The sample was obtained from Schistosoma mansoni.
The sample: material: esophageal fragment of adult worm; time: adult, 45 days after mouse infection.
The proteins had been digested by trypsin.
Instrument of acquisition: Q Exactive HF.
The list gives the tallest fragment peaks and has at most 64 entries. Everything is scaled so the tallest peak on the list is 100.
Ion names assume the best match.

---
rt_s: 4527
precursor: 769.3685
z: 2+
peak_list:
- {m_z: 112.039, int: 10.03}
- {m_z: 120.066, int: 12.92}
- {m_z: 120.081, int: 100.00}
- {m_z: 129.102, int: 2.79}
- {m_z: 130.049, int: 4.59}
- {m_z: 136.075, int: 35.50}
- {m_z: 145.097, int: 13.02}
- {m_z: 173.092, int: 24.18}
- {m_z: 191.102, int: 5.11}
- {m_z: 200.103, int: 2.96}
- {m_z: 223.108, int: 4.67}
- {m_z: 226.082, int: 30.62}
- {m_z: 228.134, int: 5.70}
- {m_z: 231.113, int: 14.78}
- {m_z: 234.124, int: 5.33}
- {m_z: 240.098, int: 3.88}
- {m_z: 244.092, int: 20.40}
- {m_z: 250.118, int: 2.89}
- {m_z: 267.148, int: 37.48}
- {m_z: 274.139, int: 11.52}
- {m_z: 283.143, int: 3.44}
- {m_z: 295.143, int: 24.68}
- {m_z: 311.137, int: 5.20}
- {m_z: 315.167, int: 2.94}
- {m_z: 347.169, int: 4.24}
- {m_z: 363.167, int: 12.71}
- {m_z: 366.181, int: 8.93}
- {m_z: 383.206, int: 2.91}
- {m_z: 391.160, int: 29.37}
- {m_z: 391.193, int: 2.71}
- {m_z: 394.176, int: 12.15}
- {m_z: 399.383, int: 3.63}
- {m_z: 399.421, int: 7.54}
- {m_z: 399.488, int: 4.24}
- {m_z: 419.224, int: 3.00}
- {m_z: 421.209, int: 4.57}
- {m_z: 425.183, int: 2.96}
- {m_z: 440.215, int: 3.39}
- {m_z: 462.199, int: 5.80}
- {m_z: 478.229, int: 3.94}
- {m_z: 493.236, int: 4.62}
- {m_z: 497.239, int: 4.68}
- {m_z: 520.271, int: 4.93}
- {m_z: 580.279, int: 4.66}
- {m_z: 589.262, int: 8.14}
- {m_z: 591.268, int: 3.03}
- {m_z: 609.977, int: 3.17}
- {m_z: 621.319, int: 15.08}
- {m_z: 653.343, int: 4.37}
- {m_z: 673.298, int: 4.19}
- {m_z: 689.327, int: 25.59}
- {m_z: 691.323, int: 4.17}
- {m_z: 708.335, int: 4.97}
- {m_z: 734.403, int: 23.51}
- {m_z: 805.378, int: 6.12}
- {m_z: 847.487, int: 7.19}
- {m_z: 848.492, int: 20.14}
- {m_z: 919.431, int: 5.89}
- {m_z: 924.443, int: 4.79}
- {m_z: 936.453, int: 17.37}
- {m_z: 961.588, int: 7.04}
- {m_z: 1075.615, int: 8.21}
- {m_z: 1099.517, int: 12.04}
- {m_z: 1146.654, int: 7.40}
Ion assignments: 120.066 [y_1], 191.102 [y_2], 295.143 [b_2], 366.181 [b_3], 936.453 [b_8], 1099.517 [b_9], 173.092 [y_2-18], 274.139 [y_3-18], 421.209 [y_4-18], 691.323 [b_6-18], 805.378 [b_7-17], 919.431 [b_8-17], 267.148 [a_2], 200.103 [int AQ], 228.134 [int LN], 283.143 [int YF-28], 311.137 [int YF], 315.167 [int SLN], 347.169 [int FAQ], 425.183 [int NYF], 478.229 [int SLNY], 120.081 [imm. F], 136.075 [imm. Y]
Best candidate: FFAQQSLNYFTAT (99%)
PTMs: none
Elemental formula: C73H100N16O21
Mass error: -1.6 ppm
Share of listed intensity explained: 48%
Bonds covered: 6 of 12
Taxon: Schistosoma mansoni
Observed mass: 1536.722 Da